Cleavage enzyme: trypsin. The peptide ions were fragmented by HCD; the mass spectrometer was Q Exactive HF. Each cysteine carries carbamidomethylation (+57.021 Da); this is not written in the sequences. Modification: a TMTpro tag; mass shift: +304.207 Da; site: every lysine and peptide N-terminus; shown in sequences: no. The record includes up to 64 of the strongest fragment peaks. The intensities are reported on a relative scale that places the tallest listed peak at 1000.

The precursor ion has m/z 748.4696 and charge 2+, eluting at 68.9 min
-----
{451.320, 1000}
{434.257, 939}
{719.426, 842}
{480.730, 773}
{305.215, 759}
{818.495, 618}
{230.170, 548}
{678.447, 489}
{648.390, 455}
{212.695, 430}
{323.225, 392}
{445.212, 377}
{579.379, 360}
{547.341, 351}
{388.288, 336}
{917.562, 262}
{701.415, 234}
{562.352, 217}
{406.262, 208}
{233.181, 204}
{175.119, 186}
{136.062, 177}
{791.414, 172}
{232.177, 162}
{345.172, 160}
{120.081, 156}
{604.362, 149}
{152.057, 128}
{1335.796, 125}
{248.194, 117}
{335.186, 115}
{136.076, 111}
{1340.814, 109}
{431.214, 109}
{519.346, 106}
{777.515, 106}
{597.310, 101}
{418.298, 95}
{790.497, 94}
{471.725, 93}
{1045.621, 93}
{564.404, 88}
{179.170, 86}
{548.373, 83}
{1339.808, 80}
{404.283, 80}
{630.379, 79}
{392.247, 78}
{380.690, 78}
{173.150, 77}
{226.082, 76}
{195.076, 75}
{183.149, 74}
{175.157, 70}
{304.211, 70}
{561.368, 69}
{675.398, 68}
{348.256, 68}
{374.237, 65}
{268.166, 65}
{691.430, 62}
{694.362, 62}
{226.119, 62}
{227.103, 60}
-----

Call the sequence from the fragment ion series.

With m/z 748.4696 and charge 2+, the precursor has a neutral mass of 1494.925 Da.

y series from the C-terminal end, starting value H2O + H+ (19.018):
y1 451.320: +432.302 = K(+304.21)
y2 579.379: +128.059 = Q
y3 678.447: +99.068 = V
y4 777.515: +99.068 = V
MH+ minus the last y ion: 718.42 = a stretch that the mass alone does not identify

From the N-terminus, the b series, with one proton (1.007) as its origin:
b1 434.257: +433.250 = E with the terminal +304.21
b2 547.341: +113.084 = L/I
b3 648.390: +101.049 = T
b4 719.426: +71.036 = A
b5 818.495: +99.069 = V
b6 917.562: +99.067 = V
b7 1045.621: +128.059 = Q
From: last b ion; to: whole peptide (MH+ - H2O); difference: 432.30 = K(+304.21)

The peptide assignment is ELTAVVQK, for which the calculated mass is 1494.927 Da. These steps cannot tell L from I.

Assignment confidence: confident
Peak identities:
305.215 → cleaved tag
406.262 → a1
434.257 → b1
451.320 → y1
519.346 → a2
547.341 → b2
561.368 → y2-H2O
562.352 → y2-NH3
579.379 → y2
630.379 → b3-H2O
648.390 → b3
678.447 → y3
691.430 → a4
701.415 → b4-H2O
719.426 → b4
777.515 → y4
790.497 → a5
818.495 → b5
917.562 → b6
1045.621 → b7